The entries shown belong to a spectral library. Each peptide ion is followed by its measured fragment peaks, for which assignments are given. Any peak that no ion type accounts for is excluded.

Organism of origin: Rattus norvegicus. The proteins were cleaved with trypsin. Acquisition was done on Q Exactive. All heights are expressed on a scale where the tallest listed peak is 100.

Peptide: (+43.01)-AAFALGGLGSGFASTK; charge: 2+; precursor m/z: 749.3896
<peaks>
  115.05 12% [b1]
  129.10 4% [y1-H2O]
  147.11 7% [y1]
  186.09 45% [b2]
  219.11 10% [int(AF)]
  248.16 5% [y2]
  290.15 8% [int(AFA)]
  305.16 17% [a3]
  332.20 4% [int(FAL)]
  333.15 97% [b3]
  335.19 13% [y3]
  404.19 100% [b4]
  406.23 10% [y4]
  517.27 13% [b5]
  553.30 7% [y5]
  574.30 8% [b6]
  610.32 10% [y6]
  631.32 8% [b7]
  697.35 12% [y7]
  754.37 37% [y8]
  867.44 6% [y9]
  924.48 24% [y10]
  963.49 5% [y11-H2O]
  981.50 95% [y11]
  1076.58 14% [y12-H2O]
  1094.57 32% [y12]
  1165.61 20% [y13]
</peaks>
Probability: 0.90